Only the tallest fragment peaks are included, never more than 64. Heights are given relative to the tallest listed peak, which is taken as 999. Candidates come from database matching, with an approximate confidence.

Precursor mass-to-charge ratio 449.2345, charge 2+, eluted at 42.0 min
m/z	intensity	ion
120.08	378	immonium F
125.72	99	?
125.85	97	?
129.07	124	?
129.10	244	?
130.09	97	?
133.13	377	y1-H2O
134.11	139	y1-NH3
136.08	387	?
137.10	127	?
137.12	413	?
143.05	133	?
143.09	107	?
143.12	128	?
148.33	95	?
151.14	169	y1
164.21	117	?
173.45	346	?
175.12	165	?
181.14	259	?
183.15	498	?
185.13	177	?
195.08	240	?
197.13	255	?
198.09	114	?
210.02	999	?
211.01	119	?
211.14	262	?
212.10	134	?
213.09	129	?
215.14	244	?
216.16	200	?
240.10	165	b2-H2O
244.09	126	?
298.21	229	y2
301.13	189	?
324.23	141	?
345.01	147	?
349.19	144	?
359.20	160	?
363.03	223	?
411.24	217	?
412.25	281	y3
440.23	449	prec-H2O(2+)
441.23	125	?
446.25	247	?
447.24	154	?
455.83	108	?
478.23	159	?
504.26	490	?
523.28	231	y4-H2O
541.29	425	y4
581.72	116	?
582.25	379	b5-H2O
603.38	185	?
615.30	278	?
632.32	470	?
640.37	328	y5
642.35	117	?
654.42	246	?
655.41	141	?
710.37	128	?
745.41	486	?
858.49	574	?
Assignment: QEVENFK[+4.0251]
How sure: secure, 99%
PTMs: a SILAC label on K7 | Calculated mass: 896.4542 Da | Explained intensity: 23% | Bonds covered: 5 of 6

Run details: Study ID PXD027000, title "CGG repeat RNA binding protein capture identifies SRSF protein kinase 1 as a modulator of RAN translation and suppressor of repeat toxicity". The sample under study is from Homo sapiens. Experimental condition: strain: HEK293T; material: cells; extract: FLAG pull-down of PP7-tagged RNA. Proteolytic enzyme: trypsin. Which instrument and fragmentation? Orbitrap Fusion and HCD.